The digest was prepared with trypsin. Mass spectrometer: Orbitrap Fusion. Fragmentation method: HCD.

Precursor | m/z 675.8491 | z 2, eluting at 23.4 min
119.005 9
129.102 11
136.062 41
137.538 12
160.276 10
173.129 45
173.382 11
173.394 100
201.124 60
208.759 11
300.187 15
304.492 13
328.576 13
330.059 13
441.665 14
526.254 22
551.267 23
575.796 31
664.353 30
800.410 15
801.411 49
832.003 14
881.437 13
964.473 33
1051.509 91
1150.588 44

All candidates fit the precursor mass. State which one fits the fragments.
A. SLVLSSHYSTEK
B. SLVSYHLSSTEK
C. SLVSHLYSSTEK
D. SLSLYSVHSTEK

Select B (SLVSYHLSSTEK). Matched b and y ions stand at 6 for A, 10 for B, 8 for C and 3 for D.

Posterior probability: 99%
Annotated peaks: 129.10 = y1-H2O, 173.13 = a2, 201.12 = b2, 300.19 = b3, 526.25 = y9 2+, 551.27 = y5, 575.80 = y10 2+, 664.35 = y6, 801.41 = y7, 964.47 = y8, 1051.51 = y9, 1150.59 = y10